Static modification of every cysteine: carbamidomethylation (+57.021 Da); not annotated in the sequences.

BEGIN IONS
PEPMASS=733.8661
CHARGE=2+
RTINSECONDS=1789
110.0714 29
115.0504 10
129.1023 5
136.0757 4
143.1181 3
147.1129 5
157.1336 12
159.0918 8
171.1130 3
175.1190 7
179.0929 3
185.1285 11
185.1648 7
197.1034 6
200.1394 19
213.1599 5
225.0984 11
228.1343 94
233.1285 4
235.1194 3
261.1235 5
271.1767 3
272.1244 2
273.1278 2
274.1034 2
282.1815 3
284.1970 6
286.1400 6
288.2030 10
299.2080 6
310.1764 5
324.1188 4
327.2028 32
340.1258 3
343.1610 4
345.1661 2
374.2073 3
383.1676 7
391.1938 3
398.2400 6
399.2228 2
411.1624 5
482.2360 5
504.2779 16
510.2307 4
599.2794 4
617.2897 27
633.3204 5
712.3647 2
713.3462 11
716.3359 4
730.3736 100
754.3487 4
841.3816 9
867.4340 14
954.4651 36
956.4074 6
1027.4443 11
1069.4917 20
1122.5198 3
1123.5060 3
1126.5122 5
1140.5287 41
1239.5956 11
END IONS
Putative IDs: {"[Carbamyl]-ALVADSHPESERI": "99%"}
Molecular formula: C61H99N19O23
Cleavages seen: 10 of 12
Neutral mass: 1465.718 Da
Residues the ladder does not order: S10-E11, R12-I13
Matched peaks:
m/z 110.0714: H immonium
m/z 115.0504: b1
m/z 143.1181: int(VA-CO)
m/z 171.1130: int(VA)
m/z 185.1648: int(LV-CO)
m/z 197.1034: int(SH-CO)
m/z 200.1394: a2
m/z 213.1599: int(LV)
m/z 225.0984: int(SH)
m/z 228.1343: b2
m/z 235.1194: int(HP)
m/z 271.1767: y2-NH3
m/z 274.1034: int(ADS)
m/z 284.1970: int(LVA)
m/z 286.1400: int(VAD)
m/z 288.2030: y2
m/z 299.2080: a3
m/z 327.2028: b3
m/z 340.1258: int(DSH)
m/z 398.2400: b4
m/z 399.2228: int(LVAD)
m/z 411.1624: int(ADSH)
m/z 504.2779: y4
m/z 599.2794: int(PESER)
m/z 633.3204: y5
m/z 712.3647: y6-H2O
m/z 713.3462: y6-NH3
m/z 730.3736: y6
m/z 867.4340: y7
m/z 954.4651: y8
m/z 1069.4917: y9
m/z 1122.5198: y10-H2O
m/z 1123.5060: y10-NH3
m/z 1140.5287: y10
m/z 1239.5956: y11

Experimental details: Source species: Homo sapiens. Recorded for this sample: clinical group: histologically normal; time: adult; material: monocytes; extract: basic reversed-phase peptide fractionation; method: basic reversed-phase fractionation, LTQ Orbitrap Velos; fraction: 12. Note that fragmentation was by HCD.